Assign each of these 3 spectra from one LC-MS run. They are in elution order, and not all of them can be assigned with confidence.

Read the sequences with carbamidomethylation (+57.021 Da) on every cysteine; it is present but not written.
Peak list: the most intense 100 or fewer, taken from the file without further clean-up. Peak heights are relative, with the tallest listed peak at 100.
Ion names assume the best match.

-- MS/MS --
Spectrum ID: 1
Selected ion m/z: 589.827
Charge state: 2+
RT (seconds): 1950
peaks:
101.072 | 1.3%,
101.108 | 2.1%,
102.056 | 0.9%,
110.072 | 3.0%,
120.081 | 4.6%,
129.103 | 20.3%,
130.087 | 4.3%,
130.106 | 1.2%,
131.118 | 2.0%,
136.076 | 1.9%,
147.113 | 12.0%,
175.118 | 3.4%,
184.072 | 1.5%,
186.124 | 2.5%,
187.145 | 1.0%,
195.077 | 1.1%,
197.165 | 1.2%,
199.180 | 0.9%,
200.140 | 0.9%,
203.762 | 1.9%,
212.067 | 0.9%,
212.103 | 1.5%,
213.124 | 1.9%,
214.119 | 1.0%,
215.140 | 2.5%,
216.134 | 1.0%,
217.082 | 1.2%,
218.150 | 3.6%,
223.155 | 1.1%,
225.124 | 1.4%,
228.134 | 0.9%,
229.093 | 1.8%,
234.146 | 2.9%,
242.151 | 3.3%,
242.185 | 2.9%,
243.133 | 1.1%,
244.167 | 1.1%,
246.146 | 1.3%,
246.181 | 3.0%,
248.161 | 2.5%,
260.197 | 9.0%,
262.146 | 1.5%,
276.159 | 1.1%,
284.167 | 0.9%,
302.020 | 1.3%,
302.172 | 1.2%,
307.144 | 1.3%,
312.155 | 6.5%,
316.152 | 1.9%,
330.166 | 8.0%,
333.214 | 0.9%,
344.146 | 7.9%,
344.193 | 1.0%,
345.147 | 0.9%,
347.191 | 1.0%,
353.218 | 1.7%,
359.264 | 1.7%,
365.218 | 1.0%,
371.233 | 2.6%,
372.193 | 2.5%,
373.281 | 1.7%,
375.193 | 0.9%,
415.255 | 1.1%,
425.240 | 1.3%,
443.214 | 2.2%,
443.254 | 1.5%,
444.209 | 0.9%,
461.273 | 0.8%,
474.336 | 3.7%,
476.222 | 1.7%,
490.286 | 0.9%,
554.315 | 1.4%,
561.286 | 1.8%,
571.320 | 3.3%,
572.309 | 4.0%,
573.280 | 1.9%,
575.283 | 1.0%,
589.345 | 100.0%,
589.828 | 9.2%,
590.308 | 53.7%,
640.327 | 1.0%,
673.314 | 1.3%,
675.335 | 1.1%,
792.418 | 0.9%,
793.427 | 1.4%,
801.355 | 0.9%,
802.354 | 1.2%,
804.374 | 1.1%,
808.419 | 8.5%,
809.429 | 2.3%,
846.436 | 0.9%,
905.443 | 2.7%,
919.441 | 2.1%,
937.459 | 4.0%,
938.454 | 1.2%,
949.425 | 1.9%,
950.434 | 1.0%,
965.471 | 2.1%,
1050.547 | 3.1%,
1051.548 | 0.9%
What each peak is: immonium Q (101.07) | a1 (101.11) | immonium E (102.06) | y1-H2O (129.10) | y1-NH3 (130.09) | y1-H2O isotope (130.11) | immonium Y (136.08) | y1 (147.11) | y2-H2O (216.13) | y2 (234.15) | b2 (242.19) | y3 (333.21) | b3-H2O (353.22) | b3 (371.23) | y4-H2O (443.25) | y4 (461.27) | int(P(ox)AYQV) (575.28) | p^2 (589.83) | y7 (808.42) | y7 isotope (809.43) | b7 (846.44) | y8-H2O (919.44) | y8 (937.46) | y8 isotope (938.45) | y9 (1050.55) | y9 isotope (1051.55)
First choice: KLEP(ox)AYQVSK (65%); or something else (35%)

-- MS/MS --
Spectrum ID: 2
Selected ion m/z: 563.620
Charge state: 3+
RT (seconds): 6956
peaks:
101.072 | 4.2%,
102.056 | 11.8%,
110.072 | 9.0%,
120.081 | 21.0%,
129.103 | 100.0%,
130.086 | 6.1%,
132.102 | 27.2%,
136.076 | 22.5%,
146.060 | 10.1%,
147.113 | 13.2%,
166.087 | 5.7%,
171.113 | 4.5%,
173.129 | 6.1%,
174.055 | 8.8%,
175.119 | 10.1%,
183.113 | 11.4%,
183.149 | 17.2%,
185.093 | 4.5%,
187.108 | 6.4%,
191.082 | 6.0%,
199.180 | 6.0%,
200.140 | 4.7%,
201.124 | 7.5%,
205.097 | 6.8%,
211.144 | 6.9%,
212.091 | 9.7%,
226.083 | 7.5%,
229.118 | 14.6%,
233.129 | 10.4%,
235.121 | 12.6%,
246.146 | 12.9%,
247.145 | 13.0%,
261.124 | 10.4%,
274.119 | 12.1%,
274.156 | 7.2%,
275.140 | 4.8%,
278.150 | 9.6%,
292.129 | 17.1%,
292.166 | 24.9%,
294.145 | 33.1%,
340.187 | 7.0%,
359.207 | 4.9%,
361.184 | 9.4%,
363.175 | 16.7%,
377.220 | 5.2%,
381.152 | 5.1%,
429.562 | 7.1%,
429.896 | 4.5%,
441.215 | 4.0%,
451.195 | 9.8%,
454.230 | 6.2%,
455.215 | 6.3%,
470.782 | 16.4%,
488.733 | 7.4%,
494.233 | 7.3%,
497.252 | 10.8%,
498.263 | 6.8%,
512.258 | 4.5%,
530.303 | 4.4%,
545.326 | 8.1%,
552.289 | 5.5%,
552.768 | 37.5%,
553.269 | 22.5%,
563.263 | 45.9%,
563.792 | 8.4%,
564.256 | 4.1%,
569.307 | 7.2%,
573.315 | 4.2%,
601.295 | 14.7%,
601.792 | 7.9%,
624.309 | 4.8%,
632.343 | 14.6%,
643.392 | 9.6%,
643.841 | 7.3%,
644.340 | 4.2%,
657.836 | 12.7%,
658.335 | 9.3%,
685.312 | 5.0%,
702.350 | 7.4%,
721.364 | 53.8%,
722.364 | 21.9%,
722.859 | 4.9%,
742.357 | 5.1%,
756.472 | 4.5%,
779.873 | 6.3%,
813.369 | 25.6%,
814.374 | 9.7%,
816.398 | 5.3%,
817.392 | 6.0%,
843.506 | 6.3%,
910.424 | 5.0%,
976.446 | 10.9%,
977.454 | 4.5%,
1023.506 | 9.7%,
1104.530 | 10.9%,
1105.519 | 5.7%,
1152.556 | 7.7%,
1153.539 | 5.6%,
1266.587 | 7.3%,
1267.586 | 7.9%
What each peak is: immonium Q (101.07) | immonium E (102.06) | immonium H (110.07) | y1 (132.10) | immonium Y (136.08) | y2-NH3 (229.12) | y2 (246.15) | b2-H2O (274.16) | b2-NH3 (275.14) | b2 (292.17) | int(PIE) (340.19) | int(PYW(kyn)) (451.20) | int(PIEN) (454.23) | b4 (552.29) | b8^2 (552.77) | b8^2 isotope (553.27) | int(PHQPI) (573.32) | b9^2 (601.30) | b9^2 isotope (601.79) | b10^2 (657.84) | b10^2 isotope (658.34) | int(PYW(kyn)PH) (685.31) | b5 (742.36) | int(PYW(kyn)PHQ) (813.37) | int(PYW(kyn)PHQ) isotope (814.37) | b8 (1104.53)
First choice: KYPYW(kyn)PHQPIENL (90%)

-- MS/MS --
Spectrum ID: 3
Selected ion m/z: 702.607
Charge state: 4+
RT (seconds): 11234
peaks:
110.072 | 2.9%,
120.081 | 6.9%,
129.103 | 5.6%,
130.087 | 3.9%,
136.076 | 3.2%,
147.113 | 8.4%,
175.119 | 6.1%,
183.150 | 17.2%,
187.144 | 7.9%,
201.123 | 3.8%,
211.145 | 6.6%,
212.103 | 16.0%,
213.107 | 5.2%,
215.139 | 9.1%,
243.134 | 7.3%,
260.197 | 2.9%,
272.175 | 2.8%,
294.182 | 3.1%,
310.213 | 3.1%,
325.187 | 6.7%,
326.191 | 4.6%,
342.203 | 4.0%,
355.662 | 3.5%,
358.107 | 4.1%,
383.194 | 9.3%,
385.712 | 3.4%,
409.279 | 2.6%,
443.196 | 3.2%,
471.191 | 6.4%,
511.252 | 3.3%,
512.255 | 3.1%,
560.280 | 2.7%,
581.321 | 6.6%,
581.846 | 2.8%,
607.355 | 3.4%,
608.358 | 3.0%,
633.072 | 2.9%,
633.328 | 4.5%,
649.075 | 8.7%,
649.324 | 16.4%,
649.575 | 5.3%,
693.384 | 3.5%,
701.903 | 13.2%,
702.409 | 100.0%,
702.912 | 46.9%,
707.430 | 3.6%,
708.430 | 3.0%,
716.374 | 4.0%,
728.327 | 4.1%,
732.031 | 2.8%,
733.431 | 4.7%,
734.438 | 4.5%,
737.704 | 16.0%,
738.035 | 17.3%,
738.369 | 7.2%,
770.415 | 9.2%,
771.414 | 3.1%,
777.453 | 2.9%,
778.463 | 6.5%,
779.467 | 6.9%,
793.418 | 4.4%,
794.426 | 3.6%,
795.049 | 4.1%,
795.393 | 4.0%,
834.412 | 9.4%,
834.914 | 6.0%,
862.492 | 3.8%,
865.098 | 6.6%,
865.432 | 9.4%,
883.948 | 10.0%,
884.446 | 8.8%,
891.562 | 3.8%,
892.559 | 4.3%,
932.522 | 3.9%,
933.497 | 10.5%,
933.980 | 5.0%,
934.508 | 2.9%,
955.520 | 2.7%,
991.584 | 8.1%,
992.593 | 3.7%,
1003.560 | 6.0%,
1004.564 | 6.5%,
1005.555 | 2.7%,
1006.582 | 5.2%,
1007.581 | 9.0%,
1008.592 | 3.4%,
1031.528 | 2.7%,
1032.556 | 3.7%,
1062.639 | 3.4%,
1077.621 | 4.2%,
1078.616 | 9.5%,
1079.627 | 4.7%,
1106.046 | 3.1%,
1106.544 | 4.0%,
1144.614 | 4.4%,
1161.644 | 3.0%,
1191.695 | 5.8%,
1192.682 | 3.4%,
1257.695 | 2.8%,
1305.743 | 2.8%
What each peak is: immonium H (110.07) | y1 (175.12) | a2 (187.14) | b2 (215.14) | b3-H2O (294.18) | int(PIGD) (383.19) | y7^2 (385.71) | y5 (560.28) | y23^4 (649.08) | y23^4 isotope (649.32) | y23^4 2nd isotope (649.58) | y19^3 (737.70) | y19^3 isotope (738.04) | y19^3 2nd isotope (738.37) | y7 (770.42) | y7 isotope (771.41) | y21^3 (795.05) | y14^2 (834.41) | y14^2 isotope (834.91) | y23^3 (865.10) | y23^3 isotope (865.43) | y15^2 (883.95) | y15^2 isotope (884.45) | y9 (955.52) | y19^2 (1106.05) | y19^2 isotope (1106.54)
First choice: LTPIGDPTM(ox)VVEW(diox)LHDGKPLEAANR (80%); or LTPIGDP(ox)TMVVEW(diox)LHDGKPLEAANR (5%); or something else (15%)

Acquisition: The sample originates from Homo sapiens. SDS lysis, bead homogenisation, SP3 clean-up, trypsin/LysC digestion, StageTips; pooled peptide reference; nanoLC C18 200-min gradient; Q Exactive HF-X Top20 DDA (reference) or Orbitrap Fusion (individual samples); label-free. Recorded for this sample: run type: pooled QC; method: Q Exactive HF-X, label-free data-dependent acquisition, unfractionated. Cleavage enzyme: trypsin. Fragmentation type: HCD.